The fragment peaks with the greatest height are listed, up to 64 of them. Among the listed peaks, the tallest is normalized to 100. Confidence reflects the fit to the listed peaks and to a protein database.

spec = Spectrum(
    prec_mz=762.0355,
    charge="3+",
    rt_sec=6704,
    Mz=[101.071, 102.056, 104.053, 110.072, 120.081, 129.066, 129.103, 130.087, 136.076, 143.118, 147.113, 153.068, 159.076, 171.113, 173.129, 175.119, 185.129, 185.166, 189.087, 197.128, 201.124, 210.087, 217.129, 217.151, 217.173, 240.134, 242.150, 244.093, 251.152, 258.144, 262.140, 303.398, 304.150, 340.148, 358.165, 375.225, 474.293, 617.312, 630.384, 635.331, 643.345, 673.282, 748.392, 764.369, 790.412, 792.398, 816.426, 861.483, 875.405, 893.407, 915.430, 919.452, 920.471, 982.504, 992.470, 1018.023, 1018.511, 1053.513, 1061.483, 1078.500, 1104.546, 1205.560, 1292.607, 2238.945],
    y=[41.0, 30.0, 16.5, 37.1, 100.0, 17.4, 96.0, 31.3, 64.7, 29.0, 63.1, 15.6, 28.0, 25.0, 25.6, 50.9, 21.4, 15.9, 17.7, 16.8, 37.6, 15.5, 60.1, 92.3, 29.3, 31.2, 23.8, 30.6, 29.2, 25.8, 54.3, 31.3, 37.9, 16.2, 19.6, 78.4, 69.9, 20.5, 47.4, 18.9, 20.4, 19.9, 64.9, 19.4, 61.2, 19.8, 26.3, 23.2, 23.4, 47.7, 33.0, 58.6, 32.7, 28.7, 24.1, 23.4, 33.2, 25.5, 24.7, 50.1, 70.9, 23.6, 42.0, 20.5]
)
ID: EKMFVEEVSTGQEC[+57.0215]GVVLDK (secure, 99%)
PTMs: carbamidomethylation on C14 | Chemical formula: C97H158N24O35S2 | Calculated mass: 2283.0763 Da | Precursor error: +3.7 ppm | Matched intensity: 50% | Bonds covered: 14 of 19 | Species: Homo sapiens | Observed mass: 2283.085 Da | Residues the ladder does not order: E1-K2, M3-V5, G11-Q12, G15-V16
Peaks accounted for: 101.071 Q immonium, 102.056 a1, 104.053 M immonium, 120.081 F immonium, 129.103 y1-H2O, 130.087 y1-NH3, 147.113 y1, 159.076 int. TG, 189.087 int. ST, 240.134 b2-H2O, 258.144 b2, 262.140 y2, 375.225 y3, 474.293 y4, 617.312 b5-H2O, 630.384 y6, 635.331 b5, 764.369 b6, 790.412 y7, 875.405 b7-H2O, 893.407 b7, 919.452 y8, 992.470 b8, 1061.483 b9-H2O, 1104.546 y10, 1205.560 y11, 1292.607 y12

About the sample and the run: The sample analysed here came from Homo sapiens. Sample conditions: material: brain tissue; clinical group: idiopathic Parkinson's disease. Proteolysis: trypsin. Instrument: Q Exactive HF, HCD.